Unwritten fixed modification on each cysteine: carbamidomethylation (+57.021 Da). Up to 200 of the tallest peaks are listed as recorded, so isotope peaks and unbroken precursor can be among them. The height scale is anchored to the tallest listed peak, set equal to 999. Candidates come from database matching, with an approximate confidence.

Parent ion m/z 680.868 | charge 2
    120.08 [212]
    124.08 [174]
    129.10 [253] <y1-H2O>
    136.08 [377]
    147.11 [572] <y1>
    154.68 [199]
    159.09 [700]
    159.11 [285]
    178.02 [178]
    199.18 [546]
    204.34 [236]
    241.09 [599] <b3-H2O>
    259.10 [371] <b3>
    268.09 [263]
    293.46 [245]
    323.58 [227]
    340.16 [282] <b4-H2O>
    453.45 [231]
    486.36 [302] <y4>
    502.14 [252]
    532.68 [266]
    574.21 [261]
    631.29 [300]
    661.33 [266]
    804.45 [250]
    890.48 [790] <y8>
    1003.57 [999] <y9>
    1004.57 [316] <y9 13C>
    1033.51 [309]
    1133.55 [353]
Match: GNSVLSSDDILIK
Probability correct: 90%
Calculated monoisotopic mass: 1359.7246 Da
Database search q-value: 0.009
Source protein: CARDB domain-containing protein (Fjoh_0549, A5FMI0)
Organism: Flavobacterium johnsoniae
Observed mass: 1359.721 Da
Stretches of unproven order: G1-S3, S6-D9

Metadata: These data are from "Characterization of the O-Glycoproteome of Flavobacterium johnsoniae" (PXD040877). Taxonomy: Flavobacterium johnsoniae UW101. Sample details: strain: UW101; extract: SDS-PAGE gel bands, trypsin digest. Proteins were cut into peptides with trypsin. What were the spectra measured on? Orbitrap Fusion Lumos.